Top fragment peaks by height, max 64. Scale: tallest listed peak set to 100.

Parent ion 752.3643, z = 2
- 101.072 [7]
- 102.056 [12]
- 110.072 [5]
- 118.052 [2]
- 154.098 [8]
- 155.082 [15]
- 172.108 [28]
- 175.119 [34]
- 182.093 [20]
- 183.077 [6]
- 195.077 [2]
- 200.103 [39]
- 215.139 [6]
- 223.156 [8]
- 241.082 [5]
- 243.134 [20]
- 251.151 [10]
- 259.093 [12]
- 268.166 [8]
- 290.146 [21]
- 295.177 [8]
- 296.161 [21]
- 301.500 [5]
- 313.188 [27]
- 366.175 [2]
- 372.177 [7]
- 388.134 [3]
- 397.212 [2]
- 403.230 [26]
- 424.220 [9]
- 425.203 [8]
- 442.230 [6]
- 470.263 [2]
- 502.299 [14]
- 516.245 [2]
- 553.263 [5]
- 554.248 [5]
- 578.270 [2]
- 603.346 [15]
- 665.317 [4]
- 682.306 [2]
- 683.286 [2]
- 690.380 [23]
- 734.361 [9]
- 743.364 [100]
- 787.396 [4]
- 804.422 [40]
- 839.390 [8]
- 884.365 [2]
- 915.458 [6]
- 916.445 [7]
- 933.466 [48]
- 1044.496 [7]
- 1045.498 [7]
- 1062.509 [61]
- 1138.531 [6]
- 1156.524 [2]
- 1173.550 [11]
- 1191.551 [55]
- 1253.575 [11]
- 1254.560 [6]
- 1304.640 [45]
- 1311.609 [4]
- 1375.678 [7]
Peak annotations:
175.119 y1
290.146 y2
403.230 y3
502.299 y4
603.346 y5
690.380 y6
804.422 y7
933.466 y8
1062.509 y9
1191.551 y10
1304.640 y11
1375.678 y12
200.103 b2
313.188 b3
442.230 b4
787.396 y7-NH3
915.458 y8-H2O
916.445 y8-NH3
1044.496 y9-H2O
1173.550 y10-H2O
182.093 b2-H2O
183.077 b2-NH3
295.177 b3-H2O
296.161 b3-NH3
424.220 b4-H2O
425.203 b4-NH3
553.263 b5-H2O
554.248 b5-NH3
682.306 b6-H2O
683.286 b6-NH3
884.365 b8-NH3
1311.609 b12-H2O
101.072 a1
172.108 a2
743.364 precursor-H2O 2+
215.139 int. LE-CO
241.082 int. EE-H2O
243.134 int. LE
259.093 int. EE
372.177 int. LEE
388.134 int. EEE
102.056 Imm-E
1045.498 y9-H2O 13C
Leading candidate: QALEEENSTVIDR
Estimated probability: 0.99
Next best: none
Formula: C61H102N18O26 | Theoretical neutral mass: 1502.7213 Da | From protein: Lysine methyltransferase 2E (inactive) (KMT2E, A0A8V0XZB7) | Location: 814-826 | Species: Gallus gallus | Neutral mass: 1502.714 Da

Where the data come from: The sample: organism: Gallus gallus; fraction: high-pH fraction 7. The peptides result from digestion with trypsin. Tandem mass spectra were obtained on Q Exactive by means of HCD fragmentation.